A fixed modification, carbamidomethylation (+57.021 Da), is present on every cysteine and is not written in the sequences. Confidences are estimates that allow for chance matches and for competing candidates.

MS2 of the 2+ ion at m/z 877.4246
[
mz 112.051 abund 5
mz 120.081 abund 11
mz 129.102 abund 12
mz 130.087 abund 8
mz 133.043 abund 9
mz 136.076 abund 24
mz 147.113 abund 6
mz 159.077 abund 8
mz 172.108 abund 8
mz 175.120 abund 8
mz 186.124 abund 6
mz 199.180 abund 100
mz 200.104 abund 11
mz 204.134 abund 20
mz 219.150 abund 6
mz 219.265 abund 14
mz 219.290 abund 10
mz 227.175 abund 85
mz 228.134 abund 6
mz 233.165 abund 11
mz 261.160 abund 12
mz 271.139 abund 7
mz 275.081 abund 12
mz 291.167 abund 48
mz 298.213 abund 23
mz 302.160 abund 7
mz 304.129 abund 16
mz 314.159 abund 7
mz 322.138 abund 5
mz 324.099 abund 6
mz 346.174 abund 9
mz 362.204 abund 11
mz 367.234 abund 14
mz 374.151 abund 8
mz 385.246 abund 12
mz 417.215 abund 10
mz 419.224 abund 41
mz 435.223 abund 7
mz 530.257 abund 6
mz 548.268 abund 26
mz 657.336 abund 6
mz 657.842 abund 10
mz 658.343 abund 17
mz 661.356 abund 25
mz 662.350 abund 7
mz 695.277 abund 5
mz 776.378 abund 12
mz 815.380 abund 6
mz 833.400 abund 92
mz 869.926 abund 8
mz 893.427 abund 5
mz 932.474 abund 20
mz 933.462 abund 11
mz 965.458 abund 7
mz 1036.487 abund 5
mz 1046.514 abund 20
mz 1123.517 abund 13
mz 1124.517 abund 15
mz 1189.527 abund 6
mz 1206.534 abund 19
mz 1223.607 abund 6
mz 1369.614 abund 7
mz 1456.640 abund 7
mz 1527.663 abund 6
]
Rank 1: unassigned

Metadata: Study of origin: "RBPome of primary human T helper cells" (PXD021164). Material from Homo sapiens was analysed. Sample conditions: material: CD4+ T helper cells (TH0 culture); treatment: UV crosslinking; extract: oligo-dT RNA interactome capture eluate, RNase treated. Enzymatic digestion was performed using trypsin. MS instrument: Q Exactive HF | fragmentation: HCD.